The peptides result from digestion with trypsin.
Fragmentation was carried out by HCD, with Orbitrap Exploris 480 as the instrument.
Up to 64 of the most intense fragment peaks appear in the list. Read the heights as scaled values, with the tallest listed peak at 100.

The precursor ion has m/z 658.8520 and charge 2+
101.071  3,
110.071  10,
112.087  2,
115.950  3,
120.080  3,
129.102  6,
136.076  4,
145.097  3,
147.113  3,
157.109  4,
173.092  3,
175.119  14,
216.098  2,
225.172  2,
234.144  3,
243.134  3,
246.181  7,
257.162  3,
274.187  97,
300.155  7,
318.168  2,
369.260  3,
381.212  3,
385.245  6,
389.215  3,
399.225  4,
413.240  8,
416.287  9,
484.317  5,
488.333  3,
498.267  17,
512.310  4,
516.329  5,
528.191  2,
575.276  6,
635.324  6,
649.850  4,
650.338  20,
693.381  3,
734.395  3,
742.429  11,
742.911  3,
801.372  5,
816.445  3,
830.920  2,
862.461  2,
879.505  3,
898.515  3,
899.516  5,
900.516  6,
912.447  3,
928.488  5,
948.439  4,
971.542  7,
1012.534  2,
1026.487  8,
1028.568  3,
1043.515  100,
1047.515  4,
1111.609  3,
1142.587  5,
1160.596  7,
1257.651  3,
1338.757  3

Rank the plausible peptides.
1) RIVFPEGEDVR, probability 0.99

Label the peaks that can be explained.
112.087: R-NH3 immonium
120.080: F immonium
157.109: y1-H2O
175.119: y1
257.162: y2-NH3
274.187: y2
369.260: b3
389.215: y3
488.333: a4
516.329: b4
528.191: internal PEGED
575.276: y5
649.850: p-H2O(2+)
650.338: p-NH3(2+)
742.429: b6
801.372: y7
928.488: b8
948.439: y8
1026.487: b9-NH3
1043.515: b9
1047.515: y9
1142.587: b10
1160.596: y10
Likely interfering peptide: ILDARENLSVQVHPPER (3+, m/z 658.36): b4 413.240, y4 498.267, y5 635.324, y6 734.395, b10 1111.609